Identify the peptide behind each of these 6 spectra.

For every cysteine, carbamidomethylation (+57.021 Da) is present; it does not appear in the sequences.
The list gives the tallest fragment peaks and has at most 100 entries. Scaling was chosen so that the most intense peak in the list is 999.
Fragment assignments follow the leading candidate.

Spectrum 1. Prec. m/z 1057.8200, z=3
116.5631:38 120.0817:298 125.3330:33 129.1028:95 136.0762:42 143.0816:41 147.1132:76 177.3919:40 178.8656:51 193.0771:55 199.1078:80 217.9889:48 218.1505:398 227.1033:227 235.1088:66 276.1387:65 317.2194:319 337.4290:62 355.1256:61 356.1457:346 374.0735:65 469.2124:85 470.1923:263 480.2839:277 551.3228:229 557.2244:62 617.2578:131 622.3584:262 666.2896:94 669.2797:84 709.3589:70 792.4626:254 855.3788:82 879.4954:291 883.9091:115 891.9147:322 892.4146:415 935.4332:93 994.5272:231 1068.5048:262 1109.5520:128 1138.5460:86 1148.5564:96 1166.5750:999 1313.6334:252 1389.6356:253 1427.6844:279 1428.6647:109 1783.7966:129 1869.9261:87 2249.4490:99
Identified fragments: {"147.1132": "y1+ +K", "218.1505": "y2+ +A", "317.2194": "y3+ +V", "480.2839": "y4+ +Y", "551.3228": "y5+ +A", "622.3584": "y6+ +A", "792.4626": "y8+ +GL", "879.4954": "y9+ +S", "994.5272": "y10+ +D", "1109.5520": "y11+ +D", "1166.5750": "y12+ +G", "1313.6334": "y13+ +F", "1427.6844": "y14+ +N", "891.9147": "y17++ +PEE", "935.4332": "y18++ +S", "276.1387": "b2+ +M(+15.99)K", "666.2896": "b5+ +NFE", "1068.5048": "b9+", "1389.6356": "b12+ +SFS", "129.1028": "y1-H2O+", "1148.5564": "y12-H2O+", "469.2124": "b8-H2O++", "143.0816": "int AA", "199.1078": "int PE-CO", "227.1033": "int PE", "235.1088": "int SF", "356.1457": "int PEE", "470.1923": "int PEEN", "617.2578": "int PEENF", "120.0817": "F immonium", "136.0762": "Y immonium", "892.4146": "y17++ isotope"}
Likeliest peptide: M(+15.99)KNFETSTLSFSPEENFGDDSGLAAYVAK
Match confidence: high
Molecular formula: C139H207N33O50S
Precursor mass error: -0.3 ppm
Neutral mass: 3170.438 Da

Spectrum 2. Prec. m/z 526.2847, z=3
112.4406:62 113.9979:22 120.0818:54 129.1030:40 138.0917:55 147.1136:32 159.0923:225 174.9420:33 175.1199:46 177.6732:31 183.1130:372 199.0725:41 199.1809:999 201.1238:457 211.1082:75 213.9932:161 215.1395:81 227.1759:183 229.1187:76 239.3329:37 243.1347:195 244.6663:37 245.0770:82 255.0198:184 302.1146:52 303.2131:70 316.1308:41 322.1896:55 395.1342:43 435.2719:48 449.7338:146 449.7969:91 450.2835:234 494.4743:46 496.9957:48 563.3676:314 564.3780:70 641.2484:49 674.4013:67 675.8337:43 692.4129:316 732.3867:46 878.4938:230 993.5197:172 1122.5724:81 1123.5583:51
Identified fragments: {"147.1136": "y1+ +K", "303.2131": "y2+ +R", "450.2835": "y3+ +F", "563.3676": "y4+ +I", "692.4129": "y5+ +E", "878.4938": "y6+ +W", "993.5197": "y7+ +D", "1122.5724": "y8+ +E", "675.8337": "y10++ +EV", "732.3867": "y11++ +I", "227.1759": "b2+ +II", "129.1030": "y1-H2O+", "674.4013": "y5-H2O+", "199.1809": "a2+", "201.1238": "int EV-CO", "211.1082": "int EV-H2O", "215.1395": "int IE-CO", "229.1187": "int EV", "243.1347": "int IE", "245.0770": "int ED", "302.1146": "int DW", "316.1308": "int WE", "120.0818": "F immonium", "159.0923": "W immonium"}
Likeliest peptide: IIEVEDWEIFRK
Match confidence: high
Molecular formula: C74H113N17O21
Precursor mass error: +1.6 ppm
Neutral mass: 1575.832 Da

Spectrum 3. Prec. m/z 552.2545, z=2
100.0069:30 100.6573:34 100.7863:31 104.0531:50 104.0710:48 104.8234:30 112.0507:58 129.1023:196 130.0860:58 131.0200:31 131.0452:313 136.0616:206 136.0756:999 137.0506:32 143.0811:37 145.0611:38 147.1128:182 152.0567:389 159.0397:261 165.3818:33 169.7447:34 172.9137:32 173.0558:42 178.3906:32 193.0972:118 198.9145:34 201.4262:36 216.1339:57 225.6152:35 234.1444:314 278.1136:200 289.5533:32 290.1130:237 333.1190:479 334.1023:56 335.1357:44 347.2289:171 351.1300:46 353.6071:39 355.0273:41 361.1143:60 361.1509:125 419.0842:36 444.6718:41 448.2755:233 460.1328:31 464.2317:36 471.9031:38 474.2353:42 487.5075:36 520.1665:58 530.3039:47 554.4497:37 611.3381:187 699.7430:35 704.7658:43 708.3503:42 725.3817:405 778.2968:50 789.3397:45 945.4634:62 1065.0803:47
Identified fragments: {"147.1128": "y1+ +K", "234.1444": "y2+ +S", "347.2289": "y3+ +L", "448.2755": "y4+ +T", "611.3381": "y5+ +Y", "725.3817": "y6+ +N", "945.4634": "y8+ +GY", "159.0397": "b1+ +(+43.01)-D", "129.1023": "y1-H2O+", "130.0860": "y1-NH3+", "216.1339": "y2-H2O+", "708.3503": "y6-NH3+", "464.2317": "y8-H2O++", "361.1143": "b3-H2O+", "131.0452": "a1+", "351.1300": "a3+", "278.1136": "int YN", "335.1357": "int GYN", "136.0756": "Y immonium"}
Likeliest peptide: (+43.01)-DGYNYTLSK
Match confidence: high
Molecular formula: C48H70N12O18
Precursor mass error: +1.2 ppm
Neutral mass: 1102.494 Da

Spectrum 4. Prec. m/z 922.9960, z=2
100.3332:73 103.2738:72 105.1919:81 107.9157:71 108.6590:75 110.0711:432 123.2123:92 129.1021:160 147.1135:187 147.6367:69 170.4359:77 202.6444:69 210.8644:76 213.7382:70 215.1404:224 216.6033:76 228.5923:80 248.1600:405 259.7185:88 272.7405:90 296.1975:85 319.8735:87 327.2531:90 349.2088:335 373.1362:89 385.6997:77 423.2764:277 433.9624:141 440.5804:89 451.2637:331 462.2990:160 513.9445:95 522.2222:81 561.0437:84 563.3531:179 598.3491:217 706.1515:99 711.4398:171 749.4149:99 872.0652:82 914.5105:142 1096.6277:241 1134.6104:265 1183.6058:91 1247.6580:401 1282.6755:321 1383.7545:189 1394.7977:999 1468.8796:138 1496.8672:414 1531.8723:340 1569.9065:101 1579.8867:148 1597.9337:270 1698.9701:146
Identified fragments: {"147.1135": "y1+ +K", "248.1600": "y2+ +T", "349.2088": "y3+ +T", "462.2990": "y4+ +L", "749.4149": "y7+ +GET", "1247.6580": "y11+", "215.1404": "b2+ +IT", "451.2637": "b4+ +VH", "1282.6755": "b11+", "129.1021": "y1-H2O+", "296.1975": "b3-H2O+", "423.2764": "a4+", "110.0711": "H immonium"}
Likeliest peptide: ITVHFINRDGETLTTK
Match confidence: high
Molecular formula: C81H133N23O26
Precursor mass error: -1.0 ppm
Neutral mass: 1843.977 Da

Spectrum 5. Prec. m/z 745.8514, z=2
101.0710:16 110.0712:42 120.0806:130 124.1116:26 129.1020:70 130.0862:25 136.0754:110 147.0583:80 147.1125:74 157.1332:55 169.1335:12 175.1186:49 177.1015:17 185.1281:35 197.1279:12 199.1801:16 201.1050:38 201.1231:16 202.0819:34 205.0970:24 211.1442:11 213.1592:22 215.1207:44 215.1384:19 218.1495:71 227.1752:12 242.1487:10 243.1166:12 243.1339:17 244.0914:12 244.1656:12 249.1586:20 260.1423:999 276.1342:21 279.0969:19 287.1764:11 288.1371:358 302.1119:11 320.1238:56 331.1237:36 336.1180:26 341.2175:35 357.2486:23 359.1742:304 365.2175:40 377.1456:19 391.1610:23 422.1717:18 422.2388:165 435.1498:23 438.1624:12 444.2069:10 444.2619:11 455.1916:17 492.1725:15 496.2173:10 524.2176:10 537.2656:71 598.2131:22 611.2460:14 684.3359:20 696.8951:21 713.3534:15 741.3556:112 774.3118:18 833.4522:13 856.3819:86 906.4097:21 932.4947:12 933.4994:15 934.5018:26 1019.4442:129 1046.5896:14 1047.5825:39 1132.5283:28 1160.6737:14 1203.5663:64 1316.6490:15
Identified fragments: {"147.1125": "y1+ +K", "218.1495": "y2+ +A", "365.2175": "y3+ +F", "422.2388": "y4+ +G", "537.2656": "y5+ +D", "684.3359": "y6+ +F", "741.3556": "y7+ +G", "856.3819": "y8+ +D", "1019.4442": "y9+ +Y", "1132.5283": "y10+ +I", "1203.5663": "y11+ +A", "1316.6490": "y12+ +L", "288.1371": "b2+ +(+43.01)-ML", "359.1742": "b3+ +A", "129.1020": "y1-H2O+", "130.0862": "y1-NH3+", "201.1231": "y2-NH3+", "147.0583": "a1+", "260.1423": "a2+", "157.1332": "int LA-CO", "177.1015": "int GF-CO", "185.1281": "int LA", "205.0970": "int GF", "276.1342": "int GFA", "279.0969": "int YD", "320.1238": "int DGF", "336.1180": "int YDG", "377.1456": "int GFDG", "391.1610": "int DGFA", "435.1498": "int DGFD", "120.0806": "F immonium", "136.0754": "Y immonium"}
Likeliest peptide: (+43.01)-MLAIYDGFDGFAK
Match confidence: high
Molecular formula: C69H99N15O20S
Precursor mass error: -1.9 ppm
Neutral mass: 1489.688 Da

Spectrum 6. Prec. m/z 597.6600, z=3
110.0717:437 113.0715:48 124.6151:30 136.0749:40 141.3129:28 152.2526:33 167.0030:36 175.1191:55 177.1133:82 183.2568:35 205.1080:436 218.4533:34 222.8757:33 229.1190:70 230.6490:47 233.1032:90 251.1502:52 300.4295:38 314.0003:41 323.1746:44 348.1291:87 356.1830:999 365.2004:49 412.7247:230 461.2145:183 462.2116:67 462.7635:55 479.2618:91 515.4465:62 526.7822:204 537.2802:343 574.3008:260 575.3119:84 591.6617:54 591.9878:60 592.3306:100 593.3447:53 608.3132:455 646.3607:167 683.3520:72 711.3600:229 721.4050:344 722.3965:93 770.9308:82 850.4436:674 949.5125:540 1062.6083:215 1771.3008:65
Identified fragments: {"175.1191": "y1+ +R", "537.2802": "y4+ +AQY", "608.3132": "y5+ +A", "721.4050": "y6+ +L", "850.4436": "y7+ +E", "949.5125": "y8+ +V", "1062.6083": "y9+ +L", "770.9308": "y13++", "592.3306": "b10++", "233.1032": "b2-H2O+", "348.1291": "b3-H2O+", "461.2145": "b4-H2O+", "574.3008": "b5-H2O+", "711.3600": "b6-H2O+", "356.1830": "b6-H2O++", "412.7247": "b7-H2O++", "526.7822": "b9-H2O++", "591.6617": "precursor-H2O+++", "591.9878": "precursor-NH3+++", "229.1190": "int DI", "251.1502": "int LH", "479.2618": "int HDIL", "110.0717": "H immonium", "136.0749": "Y immonium"}
Likeliest peptide: (+42.01)-AHDILHLVELAAQYR
Match confidence: high
Molecular formula: C81H127N23O23
Precursor mass error: +5.9 ppm
Neutral mass: 1789.958 Da

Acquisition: The sample under study is from Homo sapiens. Digestion protease: trypsin. The method of fragmentation was HCD.